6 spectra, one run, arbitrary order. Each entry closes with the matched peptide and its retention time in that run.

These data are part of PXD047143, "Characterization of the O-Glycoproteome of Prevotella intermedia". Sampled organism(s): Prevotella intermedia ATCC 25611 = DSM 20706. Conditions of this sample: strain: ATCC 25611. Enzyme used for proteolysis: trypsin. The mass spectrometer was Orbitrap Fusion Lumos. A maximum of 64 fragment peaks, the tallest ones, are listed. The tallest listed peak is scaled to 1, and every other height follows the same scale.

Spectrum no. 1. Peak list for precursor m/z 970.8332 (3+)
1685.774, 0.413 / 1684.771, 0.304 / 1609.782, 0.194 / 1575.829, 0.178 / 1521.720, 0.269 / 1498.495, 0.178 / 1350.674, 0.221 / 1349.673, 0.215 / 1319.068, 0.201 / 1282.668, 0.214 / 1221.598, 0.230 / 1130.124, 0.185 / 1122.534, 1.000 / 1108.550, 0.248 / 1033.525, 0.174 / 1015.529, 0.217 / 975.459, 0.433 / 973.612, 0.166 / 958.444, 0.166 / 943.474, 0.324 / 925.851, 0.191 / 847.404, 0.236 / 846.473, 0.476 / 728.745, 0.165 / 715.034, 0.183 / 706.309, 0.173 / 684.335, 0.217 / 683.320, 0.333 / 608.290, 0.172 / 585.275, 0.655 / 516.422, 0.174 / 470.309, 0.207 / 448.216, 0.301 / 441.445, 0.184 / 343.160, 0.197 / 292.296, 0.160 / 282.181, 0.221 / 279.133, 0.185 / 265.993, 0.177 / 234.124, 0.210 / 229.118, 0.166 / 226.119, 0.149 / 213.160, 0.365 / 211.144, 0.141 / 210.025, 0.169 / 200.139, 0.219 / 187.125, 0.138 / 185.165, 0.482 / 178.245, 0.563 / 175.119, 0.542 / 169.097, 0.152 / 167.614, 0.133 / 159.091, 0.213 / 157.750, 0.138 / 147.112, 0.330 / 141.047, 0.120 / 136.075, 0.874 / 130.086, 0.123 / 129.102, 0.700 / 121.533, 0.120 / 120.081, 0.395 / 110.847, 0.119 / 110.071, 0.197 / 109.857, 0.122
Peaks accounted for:
175.119 → y1+
448.216 → y4+
585.275 → y5+
684.335 → y6+
847.404 → y7+
975.459 → y8+
1122.534 → y9+
1221.598 → y10+
1349.673 → y11+
1521.720 → y13+
1684.771 → y14+
213.160 → b2+
846.473 → b7+
1282.668 → b22++
958.444 → y8-NH3+
185.165 → a2+
169.097 → internal PA
229.118 → internal ID
282.181 → internal PAL
343.160 → internal IDN
110.071 → imm(H)
120.081 → imm(F)
136.075 → imm(Y)
1350.674 → y11+ iso1
1685.774 → y14+ iso1
ID: VIIDNKYPALVYGDQVFQYVHTGDR
Posterior probability: 99%
Runners-up: nothing close
Retention time: 47.4 min

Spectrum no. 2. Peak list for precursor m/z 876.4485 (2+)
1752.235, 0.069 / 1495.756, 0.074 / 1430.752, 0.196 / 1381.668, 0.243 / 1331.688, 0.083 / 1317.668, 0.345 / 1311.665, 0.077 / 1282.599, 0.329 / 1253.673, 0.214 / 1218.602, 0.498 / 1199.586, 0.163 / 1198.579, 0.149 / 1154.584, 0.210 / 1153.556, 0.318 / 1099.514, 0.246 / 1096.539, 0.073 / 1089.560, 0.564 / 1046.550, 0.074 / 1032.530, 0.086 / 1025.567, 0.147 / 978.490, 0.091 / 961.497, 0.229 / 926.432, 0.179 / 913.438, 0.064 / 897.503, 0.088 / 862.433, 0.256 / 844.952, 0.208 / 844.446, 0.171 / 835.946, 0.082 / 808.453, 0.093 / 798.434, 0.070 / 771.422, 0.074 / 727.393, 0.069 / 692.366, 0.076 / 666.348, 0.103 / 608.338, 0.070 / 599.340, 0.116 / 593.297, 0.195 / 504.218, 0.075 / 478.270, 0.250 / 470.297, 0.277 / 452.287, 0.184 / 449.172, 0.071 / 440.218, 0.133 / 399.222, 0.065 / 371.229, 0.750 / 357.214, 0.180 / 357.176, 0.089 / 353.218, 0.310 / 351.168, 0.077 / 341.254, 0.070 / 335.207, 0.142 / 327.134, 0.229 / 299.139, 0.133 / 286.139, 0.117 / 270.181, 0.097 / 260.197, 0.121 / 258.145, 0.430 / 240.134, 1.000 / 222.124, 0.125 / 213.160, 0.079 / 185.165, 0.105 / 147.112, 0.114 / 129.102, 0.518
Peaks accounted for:
147.112 → y1+
260.197 → y2+
478.270 → y4+
593.297 → y5+
692.366 → y6+
926.432 → y8+
1096.539 → y10+
1153.556 → y11+
1282.599 → y12+
1381.668 → y13+
258.145 → b2+
371.229 → b3+
470.297 → b4+
599.340 → b5+
727.393 → b7+
129.102 → y1-H2O+
862.433 → y8-CH4SO+
961.497 → y9-CH4SO+
1089.560 → y11-CH4SO+
1218.602 → y12-CH4SO+
1317.668 → y13-CH4SO+
1430.752 → y14-CH4SO+
240.134 → b2-H2O+
353.218 → b3-H2O+
452.287 → b4-H2O+
808.453 → b8-H2O+
844.446 → prec-CH4SO++
185.165 → internal IV-CO
213.160 → internal IV
286.139 → internal VEG
341.254 → internal KIV
357.176 → internal VEGA
399.222 → internal IVEG
449.172 → internal SM(ox)VD
844.952 → prec-CH4SO++ iso1
ID: EKIVEGAVSM(ox)VDM(ox)ALK
Posterior probability: 99%
Runners-up: nothing close
Probable co-eluting peptide: YYLIVGEASGDLHASR, charge 2, m/z 875.94; its peaks: b2+ 327.134, b3+ 440.218, y11+ 1099.514, y12+ 1198.579, y13+ 1311.665
Retention time: 38.2 min

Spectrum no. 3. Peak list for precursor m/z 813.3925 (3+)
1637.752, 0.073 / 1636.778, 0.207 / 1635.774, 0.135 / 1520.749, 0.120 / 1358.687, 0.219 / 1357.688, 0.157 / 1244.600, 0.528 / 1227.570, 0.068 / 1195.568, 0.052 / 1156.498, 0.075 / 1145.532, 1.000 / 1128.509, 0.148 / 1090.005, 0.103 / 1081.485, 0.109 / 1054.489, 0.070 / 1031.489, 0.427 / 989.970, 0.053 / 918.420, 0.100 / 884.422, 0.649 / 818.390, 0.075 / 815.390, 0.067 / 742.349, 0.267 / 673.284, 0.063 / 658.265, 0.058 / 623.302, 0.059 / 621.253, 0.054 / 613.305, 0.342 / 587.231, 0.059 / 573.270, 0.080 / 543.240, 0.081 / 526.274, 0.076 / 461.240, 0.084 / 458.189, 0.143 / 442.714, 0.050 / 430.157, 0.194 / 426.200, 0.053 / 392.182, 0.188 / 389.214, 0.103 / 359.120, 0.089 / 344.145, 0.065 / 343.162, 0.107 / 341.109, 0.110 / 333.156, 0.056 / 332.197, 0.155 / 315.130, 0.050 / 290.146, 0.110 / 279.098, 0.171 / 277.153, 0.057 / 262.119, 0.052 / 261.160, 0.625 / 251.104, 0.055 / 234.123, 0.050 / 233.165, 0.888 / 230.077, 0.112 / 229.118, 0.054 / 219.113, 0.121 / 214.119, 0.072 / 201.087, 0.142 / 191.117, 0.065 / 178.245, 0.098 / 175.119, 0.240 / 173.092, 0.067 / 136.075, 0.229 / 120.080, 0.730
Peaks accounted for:
175.119 → y1+
290.146 → y2+
389.214 → y3+
526.274 → y4+
613.305 → y5+
742.349 → y6+
884.422 → y8+
442.714 → y8++
1031.489 → y9+
1145.532 → y10+
573.270 → y10++
1244.600 → y11+
1357.688 → y12+
1520.749 → y13+
1635.774 → y14+
818.390 → y14++
261.160 → b2+
332.197 → b3+
461.240 → b4+
918.420 → b8+
1081.485 → b9+
1128.509 → y10-NH3+
1227.570 → y11-NH3+
673.284 → b6-NH3+
233.165 → a2+
173.092 → internal AE-CO
191.117 → internal FA-CO
201.087 → internal AE
214.119 → internal VN
219.113 → internal FA
229.118 → internal DI
230.077 → internal ND
234.123 → internal NF-CO
251.104 → internal DY-CO
262.119 → internal NF
277.153 → internal YL
279.098 → internal DY
315.130 → internal AEN
333.156 → internal NFA
341.109 → internal END-H2O
343.162 → internal NDI
344.145 → internal DID
359.120 → internal END
392.182 → internal IDY
430.157 → internal AEND
458.189 → internal NDID
120.080 → imm(F)
136.075 → imm(Y)
1358.687 → y12+ iso1
1636.778 → y14+ iso1
ID: LFAENDIDYLVNFAAESHVDR
Posterior probability: 99%
Runners-up: nothing close
Retention time: 54.3 min

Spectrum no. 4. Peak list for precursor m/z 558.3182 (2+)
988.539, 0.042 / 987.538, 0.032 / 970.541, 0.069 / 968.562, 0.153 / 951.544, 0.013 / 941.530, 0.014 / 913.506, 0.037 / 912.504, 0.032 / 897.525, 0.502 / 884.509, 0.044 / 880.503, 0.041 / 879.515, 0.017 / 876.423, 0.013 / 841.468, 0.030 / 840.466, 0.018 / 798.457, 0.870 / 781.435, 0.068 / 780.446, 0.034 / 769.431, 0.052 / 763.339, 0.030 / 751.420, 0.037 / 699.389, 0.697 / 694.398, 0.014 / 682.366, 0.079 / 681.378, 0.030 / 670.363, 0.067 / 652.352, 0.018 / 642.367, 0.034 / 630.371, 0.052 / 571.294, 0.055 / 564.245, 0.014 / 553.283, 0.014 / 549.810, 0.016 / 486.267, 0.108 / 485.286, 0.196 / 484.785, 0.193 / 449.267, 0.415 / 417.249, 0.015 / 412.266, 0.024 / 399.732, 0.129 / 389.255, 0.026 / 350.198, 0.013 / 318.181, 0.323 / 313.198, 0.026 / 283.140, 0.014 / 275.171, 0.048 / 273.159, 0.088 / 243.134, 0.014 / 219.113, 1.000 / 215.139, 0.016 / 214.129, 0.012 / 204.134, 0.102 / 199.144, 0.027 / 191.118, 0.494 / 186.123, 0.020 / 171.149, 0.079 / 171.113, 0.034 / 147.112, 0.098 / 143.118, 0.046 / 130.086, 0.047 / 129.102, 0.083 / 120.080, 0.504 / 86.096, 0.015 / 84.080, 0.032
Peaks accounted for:
147.112 → y1+
204.134 → y2+
275.171 → y3+
486.267 → y5+
642.367 → y6+
699.389 → y7+
350.198 → y7++
798.457 → y8+
399.732 → y8++
897.525 → y9+
449.267 → y9++
968.562 → y10+
484.785 → y10++
219.113 → b2+
318.181 → b3+
417.249 → b4+
630.371 → b6+
841.468 → b8+
912.504 → b9+
129.102 → y1-H2O+
130.086 → y1-NH3+
186.123 → y2-H2O+
682.366 → y7-NH3+
781.435 → y8-NH3+
880.503 → y9-NH3+
951.544 → y10-NH3+
191.118 → a2+
389.255 → a4+
884.509 → a9+
549.810 → prec-NH3++
143.118 → internal AV-CO
171.113 → internal AV
171.149 → internal VV-CO
199.144 → internal VV
214.129 → internal GR
283.140 → internal PNA
313.198 → internal VGR
412.266 → internal VVGR
84.080 → imm(K-NH3)
120.080 → imm(F)
485.286 → y10++ iso1
913.506 → b9+ iso1
ID: FAVVGRPNAGK
Posterior probability: 99%
Runners-up: nothing close
Retention time: 24.0 min

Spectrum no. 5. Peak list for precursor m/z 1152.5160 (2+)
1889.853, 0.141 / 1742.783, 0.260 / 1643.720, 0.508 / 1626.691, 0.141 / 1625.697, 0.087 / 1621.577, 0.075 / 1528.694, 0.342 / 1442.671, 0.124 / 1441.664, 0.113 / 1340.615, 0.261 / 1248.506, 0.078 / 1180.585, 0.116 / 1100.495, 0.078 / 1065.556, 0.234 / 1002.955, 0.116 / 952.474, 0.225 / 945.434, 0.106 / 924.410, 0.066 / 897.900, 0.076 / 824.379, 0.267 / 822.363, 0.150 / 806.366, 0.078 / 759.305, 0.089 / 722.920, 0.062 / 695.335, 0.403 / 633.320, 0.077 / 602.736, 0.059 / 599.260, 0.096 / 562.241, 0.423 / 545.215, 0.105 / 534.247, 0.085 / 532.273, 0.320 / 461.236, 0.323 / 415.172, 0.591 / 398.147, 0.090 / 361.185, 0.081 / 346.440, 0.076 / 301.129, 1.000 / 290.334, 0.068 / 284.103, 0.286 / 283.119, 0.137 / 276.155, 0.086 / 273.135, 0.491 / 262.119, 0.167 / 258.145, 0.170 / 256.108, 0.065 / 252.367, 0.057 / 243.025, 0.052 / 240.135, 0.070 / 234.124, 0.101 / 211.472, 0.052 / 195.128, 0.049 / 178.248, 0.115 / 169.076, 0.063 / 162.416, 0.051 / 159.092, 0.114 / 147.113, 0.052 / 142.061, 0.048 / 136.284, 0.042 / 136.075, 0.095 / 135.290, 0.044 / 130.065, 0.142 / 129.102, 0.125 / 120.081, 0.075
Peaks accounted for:
147.113 → y1+
276.155 → y2+
461.236 → y4+
532.273 → y5+
695.335 → y6+
824.379 → y7+
952.474 → y8+
1065.556 → y9+
1180.585 → y10+
1340.615 → y11+
1441.664 → y12+
1528.694 → y13+
1643.720 → y14+
822.363 → y14++
1742.783 → y15+
1889.853 → y16+
945.434 → y16++
301.129 → b2+
415.172 → b3+
562.241 → b4+
129.102 → y1-H2O+
258.145 → y2-H2O+
806.366 → y7-H2O+
1625.697 → y14-H2O+
1626.691 → y14-NH3+
283.119 → b2-H2O+
284.103 → b2-NH3+
398.147 → b3-NH3+
545.215 → b4-NH3+
759.305 → b6-NH3+
273.135 → a2+
534.247 → a4+
234.124 → internal NF-CO
262.119 → internal NF
361.185 → internal NFV
120.081 → imm(F)
136.075 → imm(Y)
159.092 → imm(W)
1442.671 → y12+ iso1
ID: NWNFVDSTC(cam)DLKEYAGQEK
Posterior probability: 99%
Runners-up: nothing close
Retention time: 41.8 min

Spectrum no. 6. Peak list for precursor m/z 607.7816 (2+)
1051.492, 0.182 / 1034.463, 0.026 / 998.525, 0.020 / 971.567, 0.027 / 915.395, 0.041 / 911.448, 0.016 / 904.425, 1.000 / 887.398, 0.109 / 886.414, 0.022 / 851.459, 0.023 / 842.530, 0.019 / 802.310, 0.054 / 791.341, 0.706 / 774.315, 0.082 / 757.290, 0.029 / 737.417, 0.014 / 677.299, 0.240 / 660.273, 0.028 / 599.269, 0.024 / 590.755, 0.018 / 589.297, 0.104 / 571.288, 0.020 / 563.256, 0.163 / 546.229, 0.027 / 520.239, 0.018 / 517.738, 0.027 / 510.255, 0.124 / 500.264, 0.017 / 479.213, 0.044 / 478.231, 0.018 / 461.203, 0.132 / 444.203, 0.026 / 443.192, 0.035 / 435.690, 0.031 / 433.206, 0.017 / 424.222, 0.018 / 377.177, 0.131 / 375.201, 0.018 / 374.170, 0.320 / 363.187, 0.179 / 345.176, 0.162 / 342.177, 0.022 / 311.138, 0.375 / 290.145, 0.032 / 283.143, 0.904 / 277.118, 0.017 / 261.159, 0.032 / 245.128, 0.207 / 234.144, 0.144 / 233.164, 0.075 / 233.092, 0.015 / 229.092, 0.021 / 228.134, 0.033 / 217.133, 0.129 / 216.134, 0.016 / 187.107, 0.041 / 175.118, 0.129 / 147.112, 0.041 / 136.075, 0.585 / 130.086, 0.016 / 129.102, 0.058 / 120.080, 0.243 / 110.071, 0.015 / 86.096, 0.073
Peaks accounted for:
175.118 → y1+
290.145 → y2+
377.177 → y3+
563.256 → y4+
677.299 → y5+
791.341 → y6+
904.425 → y7+
1051.492 → y8+
311.138 → b2+
424.222 → b3+
546.229 → y4-NH3+
660.273 → y5-NH3+
774.315 → y6-NH3+
886.414 → y7-H2O+
887.398 → y7-NH3+
444.203 → y7-NH3++
1034.463 → y8-NH3+
517.738 → y8-NH3++
283.143 → a2+
599.269 → prec-NH3++
228.134 → internal LN
229.092 → internal NN
233.164 → internal FL-CO
261.159 → internal FL
342.177 → internal LNN
375.201 → internal FLN
86.096 → imm(L/I)
120.080 → imm(F)
136.075 → imm(Y)
ID: YFLNNWSDR
Posterior probability: 99%
Runners-up: nothing close
Retention time: 39.2 min